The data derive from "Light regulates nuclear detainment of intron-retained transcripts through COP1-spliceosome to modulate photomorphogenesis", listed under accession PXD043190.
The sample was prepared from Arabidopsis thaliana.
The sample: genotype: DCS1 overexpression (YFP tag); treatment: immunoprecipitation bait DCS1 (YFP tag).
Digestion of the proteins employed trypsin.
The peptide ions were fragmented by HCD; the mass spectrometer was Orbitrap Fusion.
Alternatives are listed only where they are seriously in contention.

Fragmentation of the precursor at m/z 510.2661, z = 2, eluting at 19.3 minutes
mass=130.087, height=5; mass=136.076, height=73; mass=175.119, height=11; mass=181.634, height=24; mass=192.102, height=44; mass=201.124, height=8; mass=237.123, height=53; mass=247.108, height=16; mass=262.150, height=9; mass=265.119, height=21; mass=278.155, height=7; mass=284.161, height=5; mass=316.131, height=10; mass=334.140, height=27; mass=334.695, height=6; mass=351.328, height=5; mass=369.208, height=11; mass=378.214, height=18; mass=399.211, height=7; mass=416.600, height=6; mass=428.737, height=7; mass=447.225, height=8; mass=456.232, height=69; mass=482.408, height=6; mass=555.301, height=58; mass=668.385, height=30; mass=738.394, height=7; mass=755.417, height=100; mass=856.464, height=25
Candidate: YTSLVGHSR, almost certain
Modifications: none; Formula: C44H70N14O14; Error: -1.9 ppm; Cleavages seen: 8 of 8; Precursor neutral mass: 1018.518 Da
Assigned peaks:
- y7, 755.42
- imm(Y), 136.08
- y4, 456.23
- y5, 555.30
- a2, 237.12
- y6, 668.39
- b3-H2O, 334.14
- y8, 856.46
- b2, 265.12
- y7^2, 378.21
- b2-H2O, 247.11
- y7-H2O^2, 369.21
- y1, 175.12
- y2, 262.15
- b4-H2O, 447.23
- int. SL, 201.12
- y5^2, 278.16
- y7-NH3, 738.39
- y8^2, 428.74
- y3, 399.21
- y6^2, 334.70